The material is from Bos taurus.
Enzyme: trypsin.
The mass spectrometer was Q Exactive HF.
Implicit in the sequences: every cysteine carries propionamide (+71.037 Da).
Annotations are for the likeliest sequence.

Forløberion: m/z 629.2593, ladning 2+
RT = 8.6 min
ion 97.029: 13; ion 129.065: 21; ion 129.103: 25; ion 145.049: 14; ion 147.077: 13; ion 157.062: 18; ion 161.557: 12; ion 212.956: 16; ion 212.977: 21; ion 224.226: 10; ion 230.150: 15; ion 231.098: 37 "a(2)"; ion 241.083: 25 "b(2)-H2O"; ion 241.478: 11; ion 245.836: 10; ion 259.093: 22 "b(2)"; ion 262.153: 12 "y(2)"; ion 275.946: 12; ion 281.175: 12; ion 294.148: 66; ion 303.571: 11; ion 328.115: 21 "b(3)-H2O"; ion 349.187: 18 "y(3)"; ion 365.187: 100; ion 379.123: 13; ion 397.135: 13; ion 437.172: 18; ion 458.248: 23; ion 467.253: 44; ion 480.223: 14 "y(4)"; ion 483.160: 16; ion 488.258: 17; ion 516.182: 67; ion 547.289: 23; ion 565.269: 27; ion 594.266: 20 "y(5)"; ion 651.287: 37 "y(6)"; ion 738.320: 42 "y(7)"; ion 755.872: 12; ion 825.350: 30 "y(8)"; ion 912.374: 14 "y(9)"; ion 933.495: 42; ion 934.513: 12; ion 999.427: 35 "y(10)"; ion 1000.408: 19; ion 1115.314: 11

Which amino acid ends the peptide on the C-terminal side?
Arginine, R.

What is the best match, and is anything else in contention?
#1 EESSSSGNMSSR, good, 90%

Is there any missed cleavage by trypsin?
Zero.

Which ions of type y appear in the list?
y2, y3, y4, y5, y6, y7, y8, y9 and y10.